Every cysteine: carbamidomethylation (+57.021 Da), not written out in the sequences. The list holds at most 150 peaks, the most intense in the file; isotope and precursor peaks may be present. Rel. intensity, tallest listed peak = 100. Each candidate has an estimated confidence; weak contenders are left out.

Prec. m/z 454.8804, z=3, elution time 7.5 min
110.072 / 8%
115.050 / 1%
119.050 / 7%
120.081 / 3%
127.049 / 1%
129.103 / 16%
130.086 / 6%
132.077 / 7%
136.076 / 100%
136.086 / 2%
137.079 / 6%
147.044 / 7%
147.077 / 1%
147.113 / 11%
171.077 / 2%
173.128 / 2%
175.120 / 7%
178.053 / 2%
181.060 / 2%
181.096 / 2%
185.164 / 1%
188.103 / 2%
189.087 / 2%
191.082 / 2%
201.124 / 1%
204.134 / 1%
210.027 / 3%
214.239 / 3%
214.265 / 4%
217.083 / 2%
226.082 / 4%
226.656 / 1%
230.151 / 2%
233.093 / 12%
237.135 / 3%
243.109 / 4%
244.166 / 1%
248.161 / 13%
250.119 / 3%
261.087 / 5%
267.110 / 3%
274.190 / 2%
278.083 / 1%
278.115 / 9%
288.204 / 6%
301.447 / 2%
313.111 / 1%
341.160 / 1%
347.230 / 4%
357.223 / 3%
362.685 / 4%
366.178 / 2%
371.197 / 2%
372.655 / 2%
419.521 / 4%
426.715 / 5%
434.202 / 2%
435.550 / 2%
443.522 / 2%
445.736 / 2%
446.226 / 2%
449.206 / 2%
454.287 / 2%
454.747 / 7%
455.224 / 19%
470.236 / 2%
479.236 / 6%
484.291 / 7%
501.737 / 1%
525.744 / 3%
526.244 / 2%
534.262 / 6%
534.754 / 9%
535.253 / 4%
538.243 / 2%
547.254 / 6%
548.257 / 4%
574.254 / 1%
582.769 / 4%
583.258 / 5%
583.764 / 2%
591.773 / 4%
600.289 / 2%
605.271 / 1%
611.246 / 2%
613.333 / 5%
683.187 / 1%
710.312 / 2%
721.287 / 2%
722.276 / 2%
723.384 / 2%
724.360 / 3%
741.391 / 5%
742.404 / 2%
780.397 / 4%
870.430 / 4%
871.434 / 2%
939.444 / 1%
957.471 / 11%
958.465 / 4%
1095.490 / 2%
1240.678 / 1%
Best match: YNQSEQEHVTK
Conf.: high
Lower-ranked matches: none
Elemental formula: C57H87N17O22; Mass error: -1.3 ppm; Matched intensity: 60%; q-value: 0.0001; Protein: Tetraspanin (cd151l, Q6P031); Residues: 134-144; Observed mass: 1361.619 Da
Identified fragments: immonium H 110.072, y1-H2O 129.103, y1-NH3 130.086, immonium Y 136.076, immonium Y M+1 137.079, y1 147.113, int(VT-CO) 173.128, int(SE-CO) 189.087, int(VT) 201.124, int(SE) 217.083, y2-H2O 230.151, int(HV) 237.135, int(NQ) 243.109, y2 248.161, a2 250.119, b2-NH3 261.087, int(EH) 267.110, b2 278.115, y3 347.230, y6-NH3 2+ 362.685, int(EHV) 366.178, y6 2+ 371.197, y7-H2O 2+ 426.715, prec-NH3 3+ 449.206, y8-H2O 2+ 470.236, y8 2+ 479.236, y4 484.291, y9-H2O 2+ 534.262, y9-NH3 2+ 534.754, y9-NH3 2+ M+1 535.253, y10-NH3 2+ 591.773, y10 2+ 600.289, y5 613.333, y6-H2O 723.384, y6-NH3 724.360, y6 741.391, y7 870.430, y7 M+1 871.434, y8-H2O 939.444, y8 957.471

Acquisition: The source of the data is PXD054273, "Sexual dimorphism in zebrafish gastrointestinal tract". Sample species: Danio rerio. Protein digestion was performed with trypsin. Mass spectrometer: Q Exactive HF. Fragmentation method: HCD.